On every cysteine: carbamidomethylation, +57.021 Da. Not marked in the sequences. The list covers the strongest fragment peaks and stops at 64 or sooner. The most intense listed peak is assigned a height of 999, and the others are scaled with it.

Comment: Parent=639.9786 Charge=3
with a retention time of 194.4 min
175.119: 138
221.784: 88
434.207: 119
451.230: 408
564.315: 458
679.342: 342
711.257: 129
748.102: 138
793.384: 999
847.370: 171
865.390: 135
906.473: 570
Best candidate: KGMSIM[+15.9949]NSFINDIFER
Confidence: low
Could also be: KGM[+15.9949]SIMNSFINDIFER [low]
Too few site-determining ions to place the modification firmly.
Observed mass: 1916.914 Da
Fragment ions (best match):
175.119: 138 y1
221.784: 88 unknown
434.207: 119 y3-NH3
451.230: 408 y3
564.315: 458 y4
679.342: 342 y5
711.257: 129 unknown
748.102: 138 unknown
793.384: 999 y6
847.370: 171 unknown
865.390: 135 b8
906.473: 570 y7

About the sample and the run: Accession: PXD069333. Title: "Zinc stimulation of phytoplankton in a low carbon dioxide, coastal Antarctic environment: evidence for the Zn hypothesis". Shipboard incubation experiments with natural coastal Antarctic phytoplankton communities tested whether zinc, iron and vitamin B12 limit growth. Seawater was amended with iron, zinc, B12, combinations, or the iron chelator desferrioxamine B, and the biomass was analysed by metaproteomics to detect zinc and iron stress proteins. Proteolysis was carried out with trypsin. Source instrument: Orbitrap Fusion.